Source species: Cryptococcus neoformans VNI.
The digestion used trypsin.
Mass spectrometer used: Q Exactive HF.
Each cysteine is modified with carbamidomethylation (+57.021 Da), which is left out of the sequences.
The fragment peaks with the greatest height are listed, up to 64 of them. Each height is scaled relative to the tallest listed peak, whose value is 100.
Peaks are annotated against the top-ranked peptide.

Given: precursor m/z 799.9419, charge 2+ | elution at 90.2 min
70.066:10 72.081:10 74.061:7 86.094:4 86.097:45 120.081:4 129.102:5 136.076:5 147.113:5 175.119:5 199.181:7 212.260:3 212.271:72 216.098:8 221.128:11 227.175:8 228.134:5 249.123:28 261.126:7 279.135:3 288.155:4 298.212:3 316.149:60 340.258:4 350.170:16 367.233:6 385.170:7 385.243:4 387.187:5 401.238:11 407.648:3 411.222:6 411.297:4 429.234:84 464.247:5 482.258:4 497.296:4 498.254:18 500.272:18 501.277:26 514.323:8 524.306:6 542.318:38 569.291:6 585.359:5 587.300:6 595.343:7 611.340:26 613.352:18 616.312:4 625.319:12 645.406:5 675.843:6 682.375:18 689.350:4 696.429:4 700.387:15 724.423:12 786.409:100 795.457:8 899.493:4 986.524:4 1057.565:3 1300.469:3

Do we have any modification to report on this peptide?
The answer is no.

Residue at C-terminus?
That is arginine (R).

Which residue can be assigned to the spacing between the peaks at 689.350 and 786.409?
The distance between the peaks is 97.059, which fits the residue mass of proline (P), 97.053.

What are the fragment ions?
70.066 imm(P)
74.061 imm(T)
86.097 imm(L/I)
175.119 y1
199.181 int. IL-CO
227.175 int. IL
288.155 a3
298.212 int. LIA
316.149 b3
340.258 int. ILI
385.243 int. LIAS
401.238 a4
411.222 b4-H2O
411.297 int. ILIA
429.234 b4
501.277 y4
514.323 a5
524.306 b5-H2O
542.318 b5
585.359 a6
595.343 b6-H2O
613.352 b6
682.375 b7-H2O
689.350 y6
700.387 b7
786.409 y7
795.457 b8-H2O
899.493 y8
986.524 y9
1057.565 y10

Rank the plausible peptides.
1. SDILIASLPSTPQTR (almost certain, 99%)

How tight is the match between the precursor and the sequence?
The theoretical m/z is 799.9410, which gives an error of +1.1 ppm.